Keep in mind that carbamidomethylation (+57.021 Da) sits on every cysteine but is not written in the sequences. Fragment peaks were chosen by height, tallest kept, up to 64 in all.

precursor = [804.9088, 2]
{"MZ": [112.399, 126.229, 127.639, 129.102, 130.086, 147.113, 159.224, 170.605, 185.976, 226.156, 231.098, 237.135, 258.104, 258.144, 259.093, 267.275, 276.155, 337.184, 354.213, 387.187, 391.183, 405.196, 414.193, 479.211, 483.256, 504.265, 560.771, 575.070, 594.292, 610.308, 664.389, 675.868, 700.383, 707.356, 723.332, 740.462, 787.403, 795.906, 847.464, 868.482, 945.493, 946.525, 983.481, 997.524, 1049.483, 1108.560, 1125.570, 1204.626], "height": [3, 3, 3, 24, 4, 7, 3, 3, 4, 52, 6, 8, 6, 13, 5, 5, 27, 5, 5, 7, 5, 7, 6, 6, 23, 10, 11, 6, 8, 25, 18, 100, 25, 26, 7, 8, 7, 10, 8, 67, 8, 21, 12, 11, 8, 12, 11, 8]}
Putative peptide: EEPKQEPAPVVEEK (confident, 99%)
Mods: none
Formula: C70H113N17O26
Monoisotopic mass: 1607.8043 Da
Precursor error: -0.8 ppm
Explained intensity: 67%
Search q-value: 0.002
Residues whose order the peaks leave open: P3-K4, P7-A8, P9-V10
Interpreted peaks: 675.868 [y12++]; 868.482 [y8]; 226.156 [int PK]; 276.155 [y2]; 700.383 [y6]; 129.102 [y1-H2O]; 483.256 [int EPKQ]; 258.144 [y2-H2O]; 1108.560 [y10-NH3]; 997.524 [y9]; 1125.570 [y10]; 504.265 [y4]; 795.906 [precursor-H2O++]; 594.292 [b5-H2O]; 1204.626 [b11]; 387.187 [y3-H2O]; 723.332 [b6-H2O]; 147.113 [y1]; 405.196 [y3]; 231.098 [a2]; 259.093 [b2]; 354.213 [int PKQ]; 130.086 [y1-NH3]

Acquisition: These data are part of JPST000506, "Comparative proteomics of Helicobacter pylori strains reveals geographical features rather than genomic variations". Sample conditions: organism: Helicobacter pylori. The protease here was trypsin.